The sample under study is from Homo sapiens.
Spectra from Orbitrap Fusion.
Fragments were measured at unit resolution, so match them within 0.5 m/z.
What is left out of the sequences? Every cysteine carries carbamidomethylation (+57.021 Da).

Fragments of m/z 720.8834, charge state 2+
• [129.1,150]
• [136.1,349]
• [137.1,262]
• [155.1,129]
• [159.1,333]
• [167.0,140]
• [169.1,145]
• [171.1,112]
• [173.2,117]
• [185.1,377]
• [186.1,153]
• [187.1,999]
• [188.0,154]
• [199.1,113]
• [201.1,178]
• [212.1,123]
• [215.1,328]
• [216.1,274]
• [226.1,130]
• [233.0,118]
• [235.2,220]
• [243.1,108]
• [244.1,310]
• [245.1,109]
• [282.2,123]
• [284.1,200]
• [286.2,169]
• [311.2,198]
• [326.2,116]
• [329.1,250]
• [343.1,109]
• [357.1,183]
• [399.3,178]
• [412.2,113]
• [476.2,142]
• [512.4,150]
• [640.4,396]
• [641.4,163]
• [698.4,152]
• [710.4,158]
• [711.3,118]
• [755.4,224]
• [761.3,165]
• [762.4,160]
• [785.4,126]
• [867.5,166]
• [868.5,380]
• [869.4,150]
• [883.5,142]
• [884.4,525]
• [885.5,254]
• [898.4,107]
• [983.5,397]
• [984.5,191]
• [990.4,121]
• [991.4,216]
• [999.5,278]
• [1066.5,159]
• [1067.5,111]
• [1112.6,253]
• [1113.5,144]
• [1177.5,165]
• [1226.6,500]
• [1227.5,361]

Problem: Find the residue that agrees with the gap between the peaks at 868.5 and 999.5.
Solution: Peak-to-peak difference 131.0; matches methionine (M), residue mass 131.0.

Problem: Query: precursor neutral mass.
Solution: The value is 1439.752 Da, the product of (m/z − 1.00728) and 2.

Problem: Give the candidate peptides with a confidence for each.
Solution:
* NTLIMGLGTQGAEK[Label:13C(6)15N(2)], 99%

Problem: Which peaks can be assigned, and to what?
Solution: y1 155.1; y2 284.1; y4 412.2; y7 698.4; y9 868.5; y10 999.5; y11 1112.6; b2 216.1; b3 329.1; b2-NH3 199.1; b3-H2O 311.2; b9-H2O 883.5; b9-NH3 884.4; y9 isotope 869.4; b9-NH3 isotope 885.5; y11 isotope 1113.5

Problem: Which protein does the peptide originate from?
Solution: E3 ubiquitin-protein ligase MIB1 (MIB1, Q86YT6), residues 736 to 749.